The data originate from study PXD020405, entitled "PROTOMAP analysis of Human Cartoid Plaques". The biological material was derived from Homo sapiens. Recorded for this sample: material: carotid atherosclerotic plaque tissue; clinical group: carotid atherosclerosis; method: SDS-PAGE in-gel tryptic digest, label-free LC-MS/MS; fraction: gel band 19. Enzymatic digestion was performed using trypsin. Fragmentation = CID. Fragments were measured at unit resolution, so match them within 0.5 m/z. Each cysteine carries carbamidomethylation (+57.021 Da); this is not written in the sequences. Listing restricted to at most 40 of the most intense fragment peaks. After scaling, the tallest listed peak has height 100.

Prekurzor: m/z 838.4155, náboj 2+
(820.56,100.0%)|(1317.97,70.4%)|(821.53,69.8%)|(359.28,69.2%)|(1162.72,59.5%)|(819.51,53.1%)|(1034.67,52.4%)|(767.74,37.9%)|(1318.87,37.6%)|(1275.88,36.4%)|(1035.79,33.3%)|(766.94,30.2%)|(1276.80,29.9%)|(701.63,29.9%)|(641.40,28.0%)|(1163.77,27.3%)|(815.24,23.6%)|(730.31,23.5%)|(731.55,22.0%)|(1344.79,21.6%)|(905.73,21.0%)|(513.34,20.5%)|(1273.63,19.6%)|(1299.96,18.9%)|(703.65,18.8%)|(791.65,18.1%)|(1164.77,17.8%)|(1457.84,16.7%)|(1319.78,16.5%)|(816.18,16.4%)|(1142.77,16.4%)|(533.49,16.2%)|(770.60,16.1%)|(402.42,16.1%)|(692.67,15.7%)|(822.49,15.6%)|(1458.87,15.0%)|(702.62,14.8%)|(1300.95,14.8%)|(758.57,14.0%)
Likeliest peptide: AAAGELQEDSGLMALAK isolated at M+1
Estimated probability: 0.90
Calculated monoisotopic mass: 1673.8294 Da
Explained intensity: 41%
Bond coverage: 10 of 16
Protein: EF-hand domain-containing protein D1 (EFHD1, Q9BUP0)
Position in protein: 158-174
Organism: Homo sapiens
Observed mass: 1674.816 Da (M+1 peak)
Stretches of unproven order: A3-E5, D9-S10, G11-L12, A16-K17
Peak annotations:
- y11, 1162.72
- y10, 1034.67
- y12, 1275.88
- y10 iso1, 1035.79
- y15++, 766.94
- y12 iso1, 1276.80
- b7, 641.40
- y11 iso1, 1163.77
- b14, 1344.79
- y9, 905.73
- b6, 513.34
- b13, 1273.63
- y7, 703.65
- b15, 1457.84
- b12, 1142.77
- y5, 533.49
- b8, 770.60
- y4, 402.42
- b15 iso1, 1458.87